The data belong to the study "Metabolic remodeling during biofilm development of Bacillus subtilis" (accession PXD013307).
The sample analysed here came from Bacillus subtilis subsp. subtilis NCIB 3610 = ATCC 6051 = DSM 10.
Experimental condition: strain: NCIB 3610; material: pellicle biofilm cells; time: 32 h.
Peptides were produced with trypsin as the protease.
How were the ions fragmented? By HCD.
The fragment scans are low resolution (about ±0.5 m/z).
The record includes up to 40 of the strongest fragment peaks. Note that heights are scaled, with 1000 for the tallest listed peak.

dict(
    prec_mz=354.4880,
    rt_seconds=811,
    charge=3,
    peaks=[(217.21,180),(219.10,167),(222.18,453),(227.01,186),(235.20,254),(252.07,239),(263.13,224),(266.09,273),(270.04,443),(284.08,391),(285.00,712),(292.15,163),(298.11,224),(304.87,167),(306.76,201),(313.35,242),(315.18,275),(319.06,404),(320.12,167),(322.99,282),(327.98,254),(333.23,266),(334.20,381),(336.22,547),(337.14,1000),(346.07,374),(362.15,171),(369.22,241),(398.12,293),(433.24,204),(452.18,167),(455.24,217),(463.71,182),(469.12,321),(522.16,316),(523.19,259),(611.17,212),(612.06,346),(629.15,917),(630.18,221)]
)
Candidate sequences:
- AM[Oxidation]DVC[Carbamidomethyl]ANHK: almost certain, 99%
Calculated mass: 1060.4430 Da; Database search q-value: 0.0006; From protein: Uncharacterized protein YfmG (yfmG, O34722); Protein positions: 109-117; Protein's organism: Bacillus subtilis; Order taken from the database: A1-V4, H8-K9
Peak assignments: 217.21 [b4 2+]; 235.20 [y4 2+]; 266.09 [y2-H2O]; 284.08 [y2]; 315.18 [y5 2+]; 398.12 [y3]; 452.18 [y4-NH3]; 469.12 [y4]; 629.15 [y5]; 630.18 [y5 isotope]